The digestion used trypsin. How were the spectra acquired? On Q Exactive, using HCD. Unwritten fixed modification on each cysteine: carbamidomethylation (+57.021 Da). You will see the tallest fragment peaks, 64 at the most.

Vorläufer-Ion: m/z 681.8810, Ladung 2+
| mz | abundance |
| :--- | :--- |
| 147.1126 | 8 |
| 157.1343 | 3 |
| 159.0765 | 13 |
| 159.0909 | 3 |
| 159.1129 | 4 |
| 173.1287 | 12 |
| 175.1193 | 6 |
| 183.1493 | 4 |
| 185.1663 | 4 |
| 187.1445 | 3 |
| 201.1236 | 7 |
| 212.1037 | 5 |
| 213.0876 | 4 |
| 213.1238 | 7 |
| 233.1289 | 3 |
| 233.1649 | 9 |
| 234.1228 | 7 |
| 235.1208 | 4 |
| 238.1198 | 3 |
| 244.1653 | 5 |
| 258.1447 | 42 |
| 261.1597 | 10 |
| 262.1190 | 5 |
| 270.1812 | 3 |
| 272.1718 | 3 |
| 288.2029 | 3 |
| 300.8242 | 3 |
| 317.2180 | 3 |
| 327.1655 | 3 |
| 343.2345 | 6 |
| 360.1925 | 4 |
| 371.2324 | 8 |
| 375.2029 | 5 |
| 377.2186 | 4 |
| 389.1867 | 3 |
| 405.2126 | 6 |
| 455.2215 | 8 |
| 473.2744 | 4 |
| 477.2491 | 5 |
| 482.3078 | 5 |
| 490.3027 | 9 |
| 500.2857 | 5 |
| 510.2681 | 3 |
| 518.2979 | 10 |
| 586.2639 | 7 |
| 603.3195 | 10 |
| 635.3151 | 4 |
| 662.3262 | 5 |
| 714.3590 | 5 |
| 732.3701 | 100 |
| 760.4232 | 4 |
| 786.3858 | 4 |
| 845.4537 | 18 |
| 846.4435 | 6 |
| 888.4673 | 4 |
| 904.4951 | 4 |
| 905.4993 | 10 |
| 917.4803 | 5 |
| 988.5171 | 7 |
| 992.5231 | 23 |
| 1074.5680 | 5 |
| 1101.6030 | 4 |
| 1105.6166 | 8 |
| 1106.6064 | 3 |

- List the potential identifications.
  TGVIFIPGTAQMK
Est. probability: 90%

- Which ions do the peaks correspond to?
  147.1126 y(1) | 477.2491 y(4) | 635.3151 y(6) | 732.3701 y(7) | 845.4537 y(8) | 992.5231 y(9) | 1105.6166 y(10) | 159.0765 b(2) | 258.1447 b(3) | 371.2324 b(4) | 518.2979 b(5) | 389.1867 y(3)-17 | 714.3590 y(7)-18 | 500.2857 b(5)-18 | 343.2345 a(4) | 490.3027 a(5) | 233.1649 int IF-28 | 261.1597 int IF | 270.1812 int GVI | 327.1655 int PGTA | 455.2215 int PGTAQ | 586.2639 int PGTAQM

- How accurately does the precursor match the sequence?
  m/z (calc) = 681.8761; error = +7.1 ppm.

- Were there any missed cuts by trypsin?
  It has none.

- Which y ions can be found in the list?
  y1, y4, y6, y7, y8, y9 and y10.